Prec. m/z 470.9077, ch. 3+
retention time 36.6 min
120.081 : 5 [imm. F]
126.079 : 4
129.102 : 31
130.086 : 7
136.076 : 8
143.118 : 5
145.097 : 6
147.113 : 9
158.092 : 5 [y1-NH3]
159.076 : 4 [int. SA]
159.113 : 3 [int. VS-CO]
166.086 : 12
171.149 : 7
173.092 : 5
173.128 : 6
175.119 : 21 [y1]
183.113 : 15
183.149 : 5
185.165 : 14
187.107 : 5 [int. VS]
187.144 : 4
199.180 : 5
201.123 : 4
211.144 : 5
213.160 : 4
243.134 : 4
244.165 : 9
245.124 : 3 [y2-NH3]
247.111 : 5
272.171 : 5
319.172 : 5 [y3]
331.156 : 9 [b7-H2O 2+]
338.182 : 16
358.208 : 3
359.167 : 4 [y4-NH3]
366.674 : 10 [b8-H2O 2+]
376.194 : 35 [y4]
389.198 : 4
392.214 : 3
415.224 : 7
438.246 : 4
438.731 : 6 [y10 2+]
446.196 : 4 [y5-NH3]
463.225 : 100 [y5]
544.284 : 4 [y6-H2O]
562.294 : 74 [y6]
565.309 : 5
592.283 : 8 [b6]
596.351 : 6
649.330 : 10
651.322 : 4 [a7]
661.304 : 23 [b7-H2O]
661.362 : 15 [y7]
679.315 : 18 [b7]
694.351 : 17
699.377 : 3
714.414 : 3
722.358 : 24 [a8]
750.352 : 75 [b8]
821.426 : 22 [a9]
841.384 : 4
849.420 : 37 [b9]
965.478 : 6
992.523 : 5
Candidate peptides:
  RGFSSGSAVVSGGSR | 0.99
Modified residues: none | Elemental formula: C57H95N21O21 | Backbone bonds with an ion: 9 of 14 | Species: Homo sapiens | Measured neutral mass: 1409.701 Da | Residues the ladder does not order: R1-S5, G13-S14

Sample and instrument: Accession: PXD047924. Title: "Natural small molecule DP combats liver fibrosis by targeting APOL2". Organism of origin: Homo sapiens. Sample conditions: strain: LX-2; material: hepatic stellate cell lysate (in vitro labeling); comparison: 10 µM DP-PT probe versus 10 µM DP-PT probe plus 50 µM DP. The digesting enzyme was trypsin. MS/MS on Q Exactive, fragmentation by HCD.